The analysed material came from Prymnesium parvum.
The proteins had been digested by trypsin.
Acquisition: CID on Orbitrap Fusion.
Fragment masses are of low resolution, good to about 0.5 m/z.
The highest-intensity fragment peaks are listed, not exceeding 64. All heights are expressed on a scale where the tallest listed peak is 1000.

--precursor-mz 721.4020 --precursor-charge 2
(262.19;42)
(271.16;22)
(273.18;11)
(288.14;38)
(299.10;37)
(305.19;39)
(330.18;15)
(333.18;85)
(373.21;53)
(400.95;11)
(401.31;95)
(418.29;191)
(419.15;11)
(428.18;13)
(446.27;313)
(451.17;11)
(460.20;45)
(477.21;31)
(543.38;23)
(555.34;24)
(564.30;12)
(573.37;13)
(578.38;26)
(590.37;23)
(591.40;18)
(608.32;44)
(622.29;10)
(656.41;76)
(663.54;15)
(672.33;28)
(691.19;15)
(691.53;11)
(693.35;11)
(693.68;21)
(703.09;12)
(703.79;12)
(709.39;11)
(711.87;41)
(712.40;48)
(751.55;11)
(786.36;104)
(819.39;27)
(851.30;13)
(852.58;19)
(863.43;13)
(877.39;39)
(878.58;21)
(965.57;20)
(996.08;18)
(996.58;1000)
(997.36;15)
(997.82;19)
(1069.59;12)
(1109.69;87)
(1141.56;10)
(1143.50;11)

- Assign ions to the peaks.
  262.19 → b3
305.19 → a4
333.18 → b4
373.21 → y3-NH3
418.29 → a5
446.27 → b5
460.20 → y4-NH3
477.21 → y4
543.38 → b6
555.34 → y10++
590.37 → y5
656.41 → b7
672.33 → y6-NH3
712.40 → p-H2O++
786.36 → y7
965.57 → b10
996.58 → y9
1109.69 → y10

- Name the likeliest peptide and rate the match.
  1. FGGALPLPVISNEK	high

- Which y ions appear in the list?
  y4, y5, y7, y9 and y10.

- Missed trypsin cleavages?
  Zero missed sites.